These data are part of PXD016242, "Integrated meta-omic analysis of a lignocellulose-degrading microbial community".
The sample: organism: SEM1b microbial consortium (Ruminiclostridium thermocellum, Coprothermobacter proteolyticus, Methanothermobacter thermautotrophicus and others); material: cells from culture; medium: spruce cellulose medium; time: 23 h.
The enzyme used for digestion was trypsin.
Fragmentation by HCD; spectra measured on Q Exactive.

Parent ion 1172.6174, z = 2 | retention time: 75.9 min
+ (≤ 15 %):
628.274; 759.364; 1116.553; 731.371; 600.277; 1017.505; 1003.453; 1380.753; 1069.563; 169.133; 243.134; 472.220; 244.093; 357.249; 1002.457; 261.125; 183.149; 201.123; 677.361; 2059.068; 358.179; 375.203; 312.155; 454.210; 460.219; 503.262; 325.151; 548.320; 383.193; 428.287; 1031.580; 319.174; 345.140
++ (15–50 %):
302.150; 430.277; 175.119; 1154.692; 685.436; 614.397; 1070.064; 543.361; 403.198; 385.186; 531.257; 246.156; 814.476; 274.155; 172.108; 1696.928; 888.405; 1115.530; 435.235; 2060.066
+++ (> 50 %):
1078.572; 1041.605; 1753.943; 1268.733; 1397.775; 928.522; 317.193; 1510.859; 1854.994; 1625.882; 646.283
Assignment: STPGFTGADLENLLNEAALLAAR (0.99)
Modifications: none
Chemical formula: C102H166N28O35
Mass error: +5.6 ppm
Share of listed intensity explained: 75%
Protein: ATP-dependent zinc metalloprotease FtsH (ftsH, A3DHM6)
Explained peaks: y1 at 175.119; y2 at 246.156; y3 at 317.193; y4 at 430.277; y5 at 543.361; y6 at 614.397; y7 at 685.436; y8 at 814.476; y9 at 928.522; y10 at 1041.605; y11 at 1154.692; y12 at 1268.733; y13 at 1397.775; y14 at 1510.859; y15 at 1625.882; y16 at 1696.928; y17 at 1753.943; y18 at 1854.994; y20 at 2059.068; y21²⁺ at 1078.572; y13-NH3 at 1380.753; y21-H2O²⁺ at 1069.563; y21-NH3²⁺ at 1070.064; b4-H2O at 325.151; b5-H2O at 472.220; internal LE at 243.134; internal EN at 244.093; internal PGF at 302.150; internal TGAD at 345.140; internal TPGF at 403.198; internal PGFTG at 460.219; internal PGFTGA at 531.257; y20 isotope at 2060.066